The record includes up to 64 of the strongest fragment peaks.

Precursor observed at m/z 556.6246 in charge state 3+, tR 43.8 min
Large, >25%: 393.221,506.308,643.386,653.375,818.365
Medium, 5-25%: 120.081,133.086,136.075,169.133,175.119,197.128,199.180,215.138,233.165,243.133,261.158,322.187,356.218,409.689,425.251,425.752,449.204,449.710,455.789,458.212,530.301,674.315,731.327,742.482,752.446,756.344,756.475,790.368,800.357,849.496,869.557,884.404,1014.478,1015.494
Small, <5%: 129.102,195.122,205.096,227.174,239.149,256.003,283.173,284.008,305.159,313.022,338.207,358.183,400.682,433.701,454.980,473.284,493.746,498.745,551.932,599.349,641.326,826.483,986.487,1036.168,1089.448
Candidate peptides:
1. (ac)-YEKPDGSPVFIAFR [90%]
Mods: acetylation on the N-terminus; Chemical formula: C79H114N18O22; Bond coverage: 7 of 13; Organism: Homo sapiens
Matched peaks: 653.375 = y5+, 506.308 = y4+, 393.221 = y3+, 120.081 = F immonium, 752.446 = y6+, 849.496 = y7+, 175.119 = y1+, 425.251 = y7++, 136.075 = Y immonium, 322.187 = y2+, 305.159 = y2-NH3+

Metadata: The sample originates from Homo sapiens. Proteins were subjected to digestion with trypsin. MS/MS fragmentation: HCD.